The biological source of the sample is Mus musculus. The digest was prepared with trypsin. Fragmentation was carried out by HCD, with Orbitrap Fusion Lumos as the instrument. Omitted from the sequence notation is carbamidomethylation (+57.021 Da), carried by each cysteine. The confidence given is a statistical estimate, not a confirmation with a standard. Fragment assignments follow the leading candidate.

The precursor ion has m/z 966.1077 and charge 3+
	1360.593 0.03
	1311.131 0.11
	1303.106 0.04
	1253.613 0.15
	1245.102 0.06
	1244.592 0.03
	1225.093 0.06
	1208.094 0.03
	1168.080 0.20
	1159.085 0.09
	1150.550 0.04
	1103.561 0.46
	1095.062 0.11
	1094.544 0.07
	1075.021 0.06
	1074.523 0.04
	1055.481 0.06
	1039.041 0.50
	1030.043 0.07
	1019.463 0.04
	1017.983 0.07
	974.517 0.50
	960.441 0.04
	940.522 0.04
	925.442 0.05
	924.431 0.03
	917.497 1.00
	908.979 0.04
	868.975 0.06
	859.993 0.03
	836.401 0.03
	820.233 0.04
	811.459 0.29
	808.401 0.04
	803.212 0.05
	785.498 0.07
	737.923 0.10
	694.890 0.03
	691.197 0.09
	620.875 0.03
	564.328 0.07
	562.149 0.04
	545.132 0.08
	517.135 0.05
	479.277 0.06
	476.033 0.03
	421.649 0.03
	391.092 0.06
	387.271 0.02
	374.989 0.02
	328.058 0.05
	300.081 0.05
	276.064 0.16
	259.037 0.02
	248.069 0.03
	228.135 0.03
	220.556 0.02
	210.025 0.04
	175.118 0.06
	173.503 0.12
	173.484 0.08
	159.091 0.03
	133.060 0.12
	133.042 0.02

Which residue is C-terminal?
R (arginine).

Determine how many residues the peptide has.
25 residues long.

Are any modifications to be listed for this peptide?
None.

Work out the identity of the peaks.
917.50 y16^2; 974.52 y17^2; 1039.04 y18^2; 1103.56 y19^2; 811.46 y14^2; 1168.08 y20^2; 276.06 b2; 1253.61 y22^2; 1311.13 y23^2; 1095.06 y19-NH3^2; 737.92 y13^2; 691.20 b6; 1159.09 y20-H2O^2; 545.13 b5-NH3; 1094.54 y19-H2O^2; 1030.04 y18-H2O^2; 564.33 y10^2; 785.50 y6; 1245.10 y22-NH3^2; 175.12 y1; 391.09 b3; 868.98 y15^2; 479.28 y8^2; 1225.09 y21^2; 803.21 b7-NH3; 940.52 y8-NH3; 960.44 p-NH3^3; 820.23 b7; 908.98 y16-NH3^2; 562.15 b5; 620.88 y11^2; 1244.59 y22-H2O^2; 248.07 a2; 228.14 internal-AVG; 133.04 Imm-C(cam); 387.27 y3

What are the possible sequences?
DCDGNEEENPDFSFLAVGDRLEVLR
Conf.: high, 99%

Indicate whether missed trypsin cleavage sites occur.
The chain stayed uncut after R20, which makes 1.

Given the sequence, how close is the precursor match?
Calculated m/z 966.1066 implies an error of +1.1 ppm.

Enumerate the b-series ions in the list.
b2, b3, b5, b6 and b7.

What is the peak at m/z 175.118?
The identity of the m/z 175.118 peak is y1: the last residue (R), charge 1+.